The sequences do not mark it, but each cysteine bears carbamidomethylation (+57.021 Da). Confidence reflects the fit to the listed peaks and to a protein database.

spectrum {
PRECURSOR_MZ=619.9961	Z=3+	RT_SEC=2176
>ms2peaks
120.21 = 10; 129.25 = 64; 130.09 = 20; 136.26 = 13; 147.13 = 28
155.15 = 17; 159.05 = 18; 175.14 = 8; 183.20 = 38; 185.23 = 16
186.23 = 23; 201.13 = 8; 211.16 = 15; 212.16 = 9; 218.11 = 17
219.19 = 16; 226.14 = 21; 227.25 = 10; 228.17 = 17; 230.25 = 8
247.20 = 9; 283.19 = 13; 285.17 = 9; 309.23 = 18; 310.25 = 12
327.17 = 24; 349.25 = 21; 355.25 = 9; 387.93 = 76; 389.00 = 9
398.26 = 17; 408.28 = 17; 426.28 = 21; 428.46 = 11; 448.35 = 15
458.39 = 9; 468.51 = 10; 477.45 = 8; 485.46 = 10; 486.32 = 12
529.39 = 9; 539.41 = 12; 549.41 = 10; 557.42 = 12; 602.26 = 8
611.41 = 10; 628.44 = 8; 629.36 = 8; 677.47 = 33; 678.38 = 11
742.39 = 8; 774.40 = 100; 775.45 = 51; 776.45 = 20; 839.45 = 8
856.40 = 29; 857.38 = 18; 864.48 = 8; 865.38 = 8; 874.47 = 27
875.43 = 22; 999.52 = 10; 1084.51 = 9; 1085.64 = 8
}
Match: no reliable match
Neutral mass: 1856.966 Da

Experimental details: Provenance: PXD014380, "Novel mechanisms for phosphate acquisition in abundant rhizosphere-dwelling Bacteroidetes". Material from Flavobacterium sp. 316 was analysed. Recorded for this sample: strain: DSM2064 (UW101); treatment: phosphate deplete; dose: 50 µM KH2PO4; medium: Minimal A medium with glucose. enzyme=trypsin. The instrument in this experiment was Orbitrap Fusion ETD. Fragment masses are of low resolution, good to about 0.5 m/z.